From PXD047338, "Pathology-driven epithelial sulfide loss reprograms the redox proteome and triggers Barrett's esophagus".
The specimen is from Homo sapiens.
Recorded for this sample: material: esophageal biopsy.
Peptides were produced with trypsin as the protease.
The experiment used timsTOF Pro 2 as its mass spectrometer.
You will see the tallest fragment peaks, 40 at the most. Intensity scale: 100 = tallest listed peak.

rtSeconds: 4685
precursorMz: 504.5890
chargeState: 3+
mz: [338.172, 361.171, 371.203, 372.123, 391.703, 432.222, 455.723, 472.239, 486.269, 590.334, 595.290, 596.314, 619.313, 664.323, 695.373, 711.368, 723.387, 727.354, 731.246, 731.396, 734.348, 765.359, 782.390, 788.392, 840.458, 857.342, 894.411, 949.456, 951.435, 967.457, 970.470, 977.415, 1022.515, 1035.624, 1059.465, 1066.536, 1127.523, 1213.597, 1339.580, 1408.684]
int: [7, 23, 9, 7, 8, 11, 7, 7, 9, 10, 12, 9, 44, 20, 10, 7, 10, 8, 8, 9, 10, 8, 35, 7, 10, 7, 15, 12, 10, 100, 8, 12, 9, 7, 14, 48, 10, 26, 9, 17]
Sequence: ALNFVGQYFTHSK - 0.99
Modifications: none; Precursor mass error: -7.7 ppm; Protein: Collagen alpha-5(VI) chain (COL6A5, A8TX70); Residues: 710-722; Taxon: Homo sapiens; Order taken from the database: A1-L2, F9-T10, H11-K13
Fragment assignments:
967.457  y8
1066.536  y9
619.313  y5
782.390  y6
1213.597  y10
664.323  y11²⁺
949.456  y8-H2O
432.222  internal FVGQ
1022.515  b9-H2O
371.203  y3
391.703  y6²⁺
765.359  y6-NH3
455.723  y7²⁺